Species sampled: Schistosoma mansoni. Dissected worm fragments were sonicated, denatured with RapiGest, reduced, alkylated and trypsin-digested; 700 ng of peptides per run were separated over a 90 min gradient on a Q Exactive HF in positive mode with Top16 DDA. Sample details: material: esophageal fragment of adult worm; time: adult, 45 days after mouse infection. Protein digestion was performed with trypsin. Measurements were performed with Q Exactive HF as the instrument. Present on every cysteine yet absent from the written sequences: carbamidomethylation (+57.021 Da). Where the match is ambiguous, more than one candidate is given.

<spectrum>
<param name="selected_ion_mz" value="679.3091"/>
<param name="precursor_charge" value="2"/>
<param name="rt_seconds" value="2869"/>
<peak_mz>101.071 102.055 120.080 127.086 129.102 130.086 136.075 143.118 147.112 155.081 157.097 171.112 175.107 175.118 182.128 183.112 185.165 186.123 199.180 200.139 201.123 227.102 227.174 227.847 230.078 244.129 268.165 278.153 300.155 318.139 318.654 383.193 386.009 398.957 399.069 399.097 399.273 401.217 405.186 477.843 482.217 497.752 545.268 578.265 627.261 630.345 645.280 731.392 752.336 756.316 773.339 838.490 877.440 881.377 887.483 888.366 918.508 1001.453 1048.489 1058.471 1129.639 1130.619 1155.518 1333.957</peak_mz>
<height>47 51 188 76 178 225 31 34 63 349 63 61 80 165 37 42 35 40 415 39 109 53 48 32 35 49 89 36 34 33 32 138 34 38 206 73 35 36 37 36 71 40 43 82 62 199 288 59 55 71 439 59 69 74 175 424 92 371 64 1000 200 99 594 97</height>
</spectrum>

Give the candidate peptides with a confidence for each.
TTPGLDQYCFR
Estimated confidence: very likely, 90%

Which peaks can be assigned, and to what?
175.118 (y1 +R) | 482.217 (y3 +CF) | 645.280 (y4 +Y) | 773.339 (y5 +Q) | 888.366 (y6 +D) | 1001.453 (y7 +L) | 1058.471 (y8 +G) | 1155.518 (y9 +P) | 578.265 (y9++) | 300.155 (b3 +TTP) | 756.316 (y5-NH3) | 175.107 (a2) | 127.086 (internal PG-CO) | 143.118 (internal GL-CO) | 155.081 (internal PG) | 171.112 (internal GL) | 268.165 (internal PGL) | 383.193 (internal PGLD) | 101.071 (Imm-Q) | 120.080 (Imm-F) | 136.075 (Imm-Y)

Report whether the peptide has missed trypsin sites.
It has none.

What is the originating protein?
T-complex protein 1 subunit delta (G4VHD9), residues 439 to 449.